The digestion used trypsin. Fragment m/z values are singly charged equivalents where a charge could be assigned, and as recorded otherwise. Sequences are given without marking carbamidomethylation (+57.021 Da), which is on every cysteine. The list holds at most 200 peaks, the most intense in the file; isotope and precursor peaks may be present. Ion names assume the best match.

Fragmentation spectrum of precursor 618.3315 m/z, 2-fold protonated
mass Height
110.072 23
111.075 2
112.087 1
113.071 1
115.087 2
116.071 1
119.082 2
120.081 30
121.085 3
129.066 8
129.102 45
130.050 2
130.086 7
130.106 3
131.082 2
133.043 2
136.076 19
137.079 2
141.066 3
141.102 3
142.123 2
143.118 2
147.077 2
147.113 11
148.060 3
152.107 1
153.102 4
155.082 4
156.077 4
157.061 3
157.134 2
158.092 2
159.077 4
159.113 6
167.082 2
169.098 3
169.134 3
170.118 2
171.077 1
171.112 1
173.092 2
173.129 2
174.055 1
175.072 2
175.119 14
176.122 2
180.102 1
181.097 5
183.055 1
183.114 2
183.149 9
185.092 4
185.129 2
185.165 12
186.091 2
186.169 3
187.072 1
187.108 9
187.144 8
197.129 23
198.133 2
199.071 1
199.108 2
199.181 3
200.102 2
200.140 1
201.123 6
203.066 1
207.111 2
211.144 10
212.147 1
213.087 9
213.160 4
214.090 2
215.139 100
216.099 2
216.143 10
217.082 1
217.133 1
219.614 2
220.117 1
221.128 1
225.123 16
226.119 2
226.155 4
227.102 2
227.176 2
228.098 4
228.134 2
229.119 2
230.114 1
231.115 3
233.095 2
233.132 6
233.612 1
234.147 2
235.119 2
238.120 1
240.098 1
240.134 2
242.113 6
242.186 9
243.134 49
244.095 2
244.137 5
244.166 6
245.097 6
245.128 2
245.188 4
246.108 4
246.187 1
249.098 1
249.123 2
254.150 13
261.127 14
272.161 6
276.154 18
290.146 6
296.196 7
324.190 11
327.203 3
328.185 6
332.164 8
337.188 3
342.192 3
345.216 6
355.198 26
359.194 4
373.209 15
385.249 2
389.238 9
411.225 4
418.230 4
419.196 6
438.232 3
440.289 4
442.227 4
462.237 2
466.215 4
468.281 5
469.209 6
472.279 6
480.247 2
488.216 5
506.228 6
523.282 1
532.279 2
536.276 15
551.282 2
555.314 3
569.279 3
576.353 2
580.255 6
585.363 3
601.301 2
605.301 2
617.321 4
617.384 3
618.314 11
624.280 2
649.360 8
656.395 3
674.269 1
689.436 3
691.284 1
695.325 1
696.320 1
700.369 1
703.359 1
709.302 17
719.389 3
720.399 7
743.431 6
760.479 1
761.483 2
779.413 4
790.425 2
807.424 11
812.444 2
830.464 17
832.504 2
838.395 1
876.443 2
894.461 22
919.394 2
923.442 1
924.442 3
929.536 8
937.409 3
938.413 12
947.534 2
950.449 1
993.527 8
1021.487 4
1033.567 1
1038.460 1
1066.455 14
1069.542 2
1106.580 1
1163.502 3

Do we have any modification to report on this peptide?
Yes, this peptide has oxidation on M8.

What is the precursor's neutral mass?
1234.648 Da [(m/z − 1.00728) × 2].

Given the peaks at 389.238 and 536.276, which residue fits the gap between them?
That is a gap of 147.038, so it matches methionine (M) with oxidation (residue mass 147.035).

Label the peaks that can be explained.
* 148.060 = y1
* 276.154 = y2
* 389.238 = y3
* 536.276 = y4
* 649.360 = y5
* 720.399 = y6
* 807.424 = y7
* 894.461 = y8
* 993.527 = y9
* 243.134 = b2
* 130.050 = y1-H2O
* 472.279 = y4-CH4SO
* 585.363 = y5-CH4SO
* 656.395 = y6-CH4SO
* 743.431 = y7-CH4SO
* 830.464 = y8-CH4SO
* 876.443 = y8-H2O
* 929.536 = y9-CH4SO
* 225.123 = b2-H2O
* 324.190 = b3-H2O
* 411.225 = b4-H2O
* 215.139 = a2
* 228.098 = internal-SSA-H2O
* 246.108 = internal-SSA
* 254.150 = internal-SAI-H2O
* 272.161 = internal-SAI
* 332.164 = internal-AIM[Oxidation]
* 359.194 = internal-SSAI
* 419.196 = internal-SAIM[Oxidation]
* 216.143 = a2 13C
* 244.137 = b2 13C

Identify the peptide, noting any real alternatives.
ELVSSAIM[Oxidation]LKE - 99%

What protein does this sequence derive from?
S-methyl-5'-thioadenosine phosphorylase (LOC118269290, A0A9R0DW69, Spodoptera frugiperda), residues 464 to 474.

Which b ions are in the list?
b2.